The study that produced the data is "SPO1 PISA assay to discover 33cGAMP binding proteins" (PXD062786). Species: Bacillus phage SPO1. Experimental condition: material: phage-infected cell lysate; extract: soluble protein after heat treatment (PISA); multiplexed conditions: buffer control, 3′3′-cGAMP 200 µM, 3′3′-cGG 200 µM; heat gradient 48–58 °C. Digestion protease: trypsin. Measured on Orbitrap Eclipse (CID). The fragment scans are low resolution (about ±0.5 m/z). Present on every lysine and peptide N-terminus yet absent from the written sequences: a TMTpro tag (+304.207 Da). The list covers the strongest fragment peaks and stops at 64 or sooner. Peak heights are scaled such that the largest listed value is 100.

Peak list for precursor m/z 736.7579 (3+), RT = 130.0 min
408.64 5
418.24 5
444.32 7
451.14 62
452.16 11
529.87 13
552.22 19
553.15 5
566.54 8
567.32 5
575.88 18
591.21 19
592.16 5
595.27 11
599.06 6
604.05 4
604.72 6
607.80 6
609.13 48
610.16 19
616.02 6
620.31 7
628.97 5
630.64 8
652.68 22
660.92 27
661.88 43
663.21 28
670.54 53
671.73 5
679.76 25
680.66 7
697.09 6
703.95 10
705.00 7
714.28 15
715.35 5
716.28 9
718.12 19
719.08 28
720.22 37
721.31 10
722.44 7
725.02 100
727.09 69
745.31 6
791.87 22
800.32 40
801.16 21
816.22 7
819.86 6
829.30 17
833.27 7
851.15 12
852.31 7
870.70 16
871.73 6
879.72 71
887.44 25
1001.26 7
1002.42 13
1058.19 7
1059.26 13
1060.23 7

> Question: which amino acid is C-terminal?
It is lysine (K).

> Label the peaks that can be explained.
y1 = 451.14; y2 = 552.22; y3 = 609.13; y5 = 851.15; y8++ = 575.88; b1 = 418.24; b4 = 745.31; b6 = 887.44; b8++ = 529.87; b10++ = 628.97; b11++ = 679.76; b13++ = 800.32; b14++ = 829.30; b15++ = 879.72; y3-H2O = 591.21; b11-H2O++ = 670.54; b12-H2O++ = 727.09; y1 M+1 = 452.16; y2 M+1 = 553.15; y3-H2O M+1 = 592.16; y3 M+1 = 610.16; y5 M+1 = 852.31

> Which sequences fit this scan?
IVVEAANGPTTLEGTK (99%)

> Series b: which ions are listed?
b1, b4, b6, b8, b10, b11, b13, b14 and b15.